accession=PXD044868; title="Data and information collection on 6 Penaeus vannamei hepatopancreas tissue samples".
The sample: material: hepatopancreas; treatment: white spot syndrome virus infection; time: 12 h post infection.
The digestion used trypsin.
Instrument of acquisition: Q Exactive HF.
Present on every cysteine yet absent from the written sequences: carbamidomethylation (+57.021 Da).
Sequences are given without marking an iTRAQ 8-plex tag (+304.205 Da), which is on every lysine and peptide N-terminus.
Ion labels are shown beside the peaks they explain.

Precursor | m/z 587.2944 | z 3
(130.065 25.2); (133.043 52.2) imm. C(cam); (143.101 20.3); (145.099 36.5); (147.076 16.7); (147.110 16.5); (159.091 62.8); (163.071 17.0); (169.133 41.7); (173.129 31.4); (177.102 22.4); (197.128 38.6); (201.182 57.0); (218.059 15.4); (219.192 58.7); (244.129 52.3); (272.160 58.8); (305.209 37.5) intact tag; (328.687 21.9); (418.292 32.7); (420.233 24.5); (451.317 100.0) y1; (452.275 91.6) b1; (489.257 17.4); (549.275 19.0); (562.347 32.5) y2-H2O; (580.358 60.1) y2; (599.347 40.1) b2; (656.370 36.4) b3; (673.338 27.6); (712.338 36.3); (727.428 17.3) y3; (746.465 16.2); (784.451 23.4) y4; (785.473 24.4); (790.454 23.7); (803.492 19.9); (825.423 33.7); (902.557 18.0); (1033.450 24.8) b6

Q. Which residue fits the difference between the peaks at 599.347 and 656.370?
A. Here the gap is 57.023, a match for glycine (G) with its residue mass of 57.021.

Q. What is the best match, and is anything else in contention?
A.
- FFGCCGFEK	high, 99%

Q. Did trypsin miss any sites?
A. None were missed.

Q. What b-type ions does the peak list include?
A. b1, b2, b3 and b6.